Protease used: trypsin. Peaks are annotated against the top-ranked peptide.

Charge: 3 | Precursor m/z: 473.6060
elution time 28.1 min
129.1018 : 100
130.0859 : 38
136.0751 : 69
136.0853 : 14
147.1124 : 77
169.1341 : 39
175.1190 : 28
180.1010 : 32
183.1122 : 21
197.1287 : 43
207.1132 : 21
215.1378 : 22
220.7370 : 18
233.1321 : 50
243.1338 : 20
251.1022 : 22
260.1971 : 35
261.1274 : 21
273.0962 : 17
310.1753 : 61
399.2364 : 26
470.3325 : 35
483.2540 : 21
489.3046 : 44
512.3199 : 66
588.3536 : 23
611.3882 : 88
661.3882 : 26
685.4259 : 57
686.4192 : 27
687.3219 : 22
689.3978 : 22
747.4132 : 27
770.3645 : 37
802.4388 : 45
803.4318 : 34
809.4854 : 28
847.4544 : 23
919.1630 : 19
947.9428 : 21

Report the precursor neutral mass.
M = (m/z − 1.00728) × 3 = 1417.796 Da.

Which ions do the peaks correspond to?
[(129.1018, "y1-H2O"), (130.0859, "y1-NH3"), (147.1124, "y1"), (260.1971, "y2"), (399.2364, "b3"), (489.3046, "y5"), (512.3199, "b4"), (611.3882, "b5"), (661.3882, "y7")]

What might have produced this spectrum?
LREIVM[Oxidation]TASAAIK, 0.99